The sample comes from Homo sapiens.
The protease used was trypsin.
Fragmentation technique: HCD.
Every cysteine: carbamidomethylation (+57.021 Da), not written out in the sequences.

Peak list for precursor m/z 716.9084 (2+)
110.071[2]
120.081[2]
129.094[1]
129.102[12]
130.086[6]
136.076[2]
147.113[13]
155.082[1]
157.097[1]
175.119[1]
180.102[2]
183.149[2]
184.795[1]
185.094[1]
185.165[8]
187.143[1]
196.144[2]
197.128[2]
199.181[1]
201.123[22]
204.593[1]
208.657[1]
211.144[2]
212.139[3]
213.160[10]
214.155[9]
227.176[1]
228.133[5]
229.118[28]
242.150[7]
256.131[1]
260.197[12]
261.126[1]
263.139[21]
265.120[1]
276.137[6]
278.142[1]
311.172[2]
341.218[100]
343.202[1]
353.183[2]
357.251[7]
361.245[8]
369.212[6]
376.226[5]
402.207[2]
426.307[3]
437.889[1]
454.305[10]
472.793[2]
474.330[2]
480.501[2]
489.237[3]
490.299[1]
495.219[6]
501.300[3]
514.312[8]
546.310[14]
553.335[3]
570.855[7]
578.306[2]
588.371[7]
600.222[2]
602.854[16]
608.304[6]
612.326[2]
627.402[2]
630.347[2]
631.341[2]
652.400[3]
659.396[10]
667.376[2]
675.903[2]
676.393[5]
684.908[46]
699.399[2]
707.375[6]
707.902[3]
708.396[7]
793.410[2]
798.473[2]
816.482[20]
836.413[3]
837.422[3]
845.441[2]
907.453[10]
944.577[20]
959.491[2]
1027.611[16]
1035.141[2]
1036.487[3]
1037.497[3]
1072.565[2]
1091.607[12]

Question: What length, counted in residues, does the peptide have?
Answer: Residues: 12.

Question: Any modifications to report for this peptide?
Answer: The answer is yes: oxidation on M4.

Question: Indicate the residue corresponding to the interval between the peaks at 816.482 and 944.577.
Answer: The step is 128.095; lysine (K) has residue mass 128.095 and matches it.

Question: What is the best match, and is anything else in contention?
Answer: DLIM(+15.99)KVENLTLK 99%

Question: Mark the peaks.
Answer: y1-H2O at 129.102 | y1-NH3 at 130.086 | y1 at 147.113 | a2 at 201.123 | b2 at 229.118 | y2 at 260.197 | y3 at 361.245 | y8++ at 472.793 | y4 at 474.330 | b4 at 489.237 | y9-CH4SO++ at 514.312 | y9++ at 546.310 | b5-CH4SO at 553.335 | y10-CH4SO++ at 570.855 | b10-H2O++ at 578.306 | y5 at 588.371 | y10++ at 602.854 | b6-CH4SO at 652.400 | y11++ at 659.396 | prec-CH4SO++ at 684.908 | y6-H2O at 699.399 | prec-H2O++ at 707.902 | prec-NH3++ at 708.396 | y7-H2O at 798.473 | y7 at 816.482 | b7 at 845.441 | y8 at 944.577 | b8 at 959.491 | y9-CH4SO at 1027.611 | b9 at 1072.565 | y9 at 1091.607

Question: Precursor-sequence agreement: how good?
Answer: The theoretical m/z is 716.9076, which gives an error of +1.1 ppm.

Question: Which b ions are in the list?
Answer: b2, b4, b7, b8 and b9.

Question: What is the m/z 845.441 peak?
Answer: mz=845.441; ion=b7; description=the first 7 residues (DLIMKVE), charge 1+

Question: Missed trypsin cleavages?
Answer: Total missed: 1 (after K5).